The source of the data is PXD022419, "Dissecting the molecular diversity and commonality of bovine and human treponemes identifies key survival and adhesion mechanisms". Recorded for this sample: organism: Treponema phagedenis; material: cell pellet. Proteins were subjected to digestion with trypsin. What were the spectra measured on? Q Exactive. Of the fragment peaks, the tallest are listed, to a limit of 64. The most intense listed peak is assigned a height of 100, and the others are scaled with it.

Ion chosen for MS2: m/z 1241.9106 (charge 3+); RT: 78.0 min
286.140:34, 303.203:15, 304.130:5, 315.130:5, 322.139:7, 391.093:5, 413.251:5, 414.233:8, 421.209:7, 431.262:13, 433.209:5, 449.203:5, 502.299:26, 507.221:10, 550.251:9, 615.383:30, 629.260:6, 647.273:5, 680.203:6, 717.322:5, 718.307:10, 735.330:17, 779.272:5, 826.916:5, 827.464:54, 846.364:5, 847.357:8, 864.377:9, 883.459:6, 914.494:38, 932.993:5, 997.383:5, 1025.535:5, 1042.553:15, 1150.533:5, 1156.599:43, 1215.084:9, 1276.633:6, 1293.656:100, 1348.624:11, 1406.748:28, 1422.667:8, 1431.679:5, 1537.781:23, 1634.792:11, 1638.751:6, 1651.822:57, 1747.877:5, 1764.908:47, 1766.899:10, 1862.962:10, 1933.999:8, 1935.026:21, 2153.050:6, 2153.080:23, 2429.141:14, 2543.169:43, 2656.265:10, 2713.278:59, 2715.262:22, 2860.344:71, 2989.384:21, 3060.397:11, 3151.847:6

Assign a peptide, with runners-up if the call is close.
{"DIGYTNAEFGLDC[Carbamidomethyl]DSMAVINMIHNQSPDIAQGVK": "98%"}

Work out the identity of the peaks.
b3 at 286.140, y3 at 303.203, int(GYT-H2O) at 304.130, int(NAE) at 315.130, int(GYT) at 322.139, int(DC[Carbamidomethyl]D) at 391.093, y4-H2O at 413.251, y8(2+) at 414.233, a4 at 421.209, y4 at 431.262, int(FGLD) at 433.209, b4 at 449.203, y5 at 502.299, b5 at 550.251, y6 at 615.383, b6-NH3 at 647.273, b7-H2O at 717.322, b7-NH3 at 718.307, b7 at 735.330, y8 at 827.464, b8-H2O at 846.364, b8 at 864.377, y9 at 914.494, y10-NH3 at 1025.535, y10 at 1042.553, y11 at 1156.599, y12-NH3 at 1276.633, y12 at 1293.656, y25-NH3(2+) at 1348.624, y13 at 1406.748, y14 at 1537.781, y15-NH3 at 1634.792, y15 at 1651.822, y16-NH3 at 1747.877, y16 at 1764.908, y18 at 1935.026, y20 at 2153.080, y23 at 2543.169, y24 at 2656.265, y25 at 2713.278, y26 at 2860.344, y27 at 2989.384

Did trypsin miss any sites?
It has none.